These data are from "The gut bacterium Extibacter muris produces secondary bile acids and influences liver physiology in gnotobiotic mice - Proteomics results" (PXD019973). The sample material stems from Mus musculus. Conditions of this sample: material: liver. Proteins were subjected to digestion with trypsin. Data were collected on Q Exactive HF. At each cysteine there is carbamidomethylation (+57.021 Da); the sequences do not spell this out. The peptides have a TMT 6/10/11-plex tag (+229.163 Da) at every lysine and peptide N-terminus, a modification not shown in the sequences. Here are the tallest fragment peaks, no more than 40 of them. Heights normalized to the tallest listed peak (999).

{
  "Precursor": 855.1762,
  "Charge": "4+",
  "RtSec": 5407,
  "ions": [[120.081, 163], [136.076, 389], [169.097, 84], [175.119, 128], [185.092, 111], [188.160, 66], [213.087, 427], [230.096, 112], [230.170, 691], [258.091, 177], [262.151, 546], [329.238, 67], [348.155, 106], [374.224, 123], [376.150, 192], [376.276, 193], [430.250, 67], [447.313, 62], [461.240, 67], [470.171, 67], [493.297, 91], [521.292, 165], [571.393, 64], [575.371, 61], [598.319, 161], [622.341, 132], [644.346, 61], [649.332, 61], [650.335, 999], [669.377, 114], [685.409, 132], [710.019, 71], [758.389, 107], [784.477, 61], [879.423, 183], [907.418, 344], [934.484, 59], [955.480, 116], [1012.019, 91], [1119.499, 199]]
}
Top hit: GSFEPCPDYILGQTAEIDKVTCTDSR
ID confidence: 90%
Mods: only the fixed ones; Molecular formula: C141[13C]8H235N35[15N]2O50S2; Monoisotopic mass: 3416.6634 Da; Error: +3.6 ppm; Intensity explained: 79%; Backbone bonds with an ion: 10 of 25; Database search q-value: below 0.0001; Neutral mass: 3416.676 Da
Marked peaks:
120.081 immonium F
136.076 immonium Y
175.119 y1
185.092 internal PD-CO
213.087 internal PD
230.096 internal PC-CO
230.170 tag ion
258.091 internal PC
262.151 y2
374.224 b2
376.150 internal PDY
470.171 internal PCPD
493.297 a3
521.292 b3
598.319 y8²⁺
622.341 a4
650.335 b4
879.423 a6
907.418 b6
955.480 y15²⁺
1012.019 y16²⁺
1119.499 b8